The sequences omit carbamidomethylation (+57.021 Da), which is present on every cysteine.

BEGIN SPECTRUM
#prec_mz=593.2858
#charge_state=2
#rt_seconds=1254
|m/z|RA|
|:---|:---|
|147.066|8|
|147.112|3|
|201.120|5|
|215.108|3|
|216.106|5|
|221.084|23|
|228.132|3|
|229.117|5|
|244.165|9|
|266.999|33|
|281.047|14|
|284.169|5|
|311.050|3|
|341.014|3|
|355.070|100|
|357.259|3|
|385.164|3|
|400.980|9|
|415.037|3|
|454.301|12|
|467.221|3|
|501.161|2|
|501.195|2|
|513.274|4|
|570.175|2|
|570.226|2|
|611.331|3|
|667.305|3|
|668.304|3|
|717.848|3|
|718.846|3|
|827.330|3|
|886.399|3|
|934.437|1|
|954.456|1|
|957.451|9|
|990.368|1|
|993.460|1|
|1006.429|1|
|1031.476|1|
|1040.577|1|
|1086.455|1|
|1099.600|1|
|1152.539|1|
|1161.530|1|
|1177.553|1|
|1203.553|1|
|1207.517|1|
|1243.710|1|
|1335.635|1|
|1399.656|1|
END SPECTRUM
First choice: VEASDDDPLPK
Probability: 0.90
PTMs: none
Molecular formula: C50H80N12O21
Monoisotopic mass: 1184.5561 Da
Precursor mass error: +0.8 ppm
Matched intensity: 14%
Backbone bonds with an ion: 5 of 10
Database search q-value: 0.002
From protein: Altered inheritance of mitochondria protein 32 (LOC101514402, A0A1S2XGZ5)
Residues: 76-86
Ion assignments: {"147.112": "y1", "201.120": "a2", "229.117": "b2", "244.165": "y2", "454.301": "y4", "886.399": "y8", "957.451": "y9"}

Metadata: The sample comes from Cicer arietinum. Phenol extraction with methanolic ammonium acetate precipitation, TFE-based in-solution trypsin digestion, TiO2 phosphopeptide enrichment; LC-MS/MS on TripleTOF 6600. The proteins underwent trypsin digestion. The mass spectrometer was TripleTOF 6600.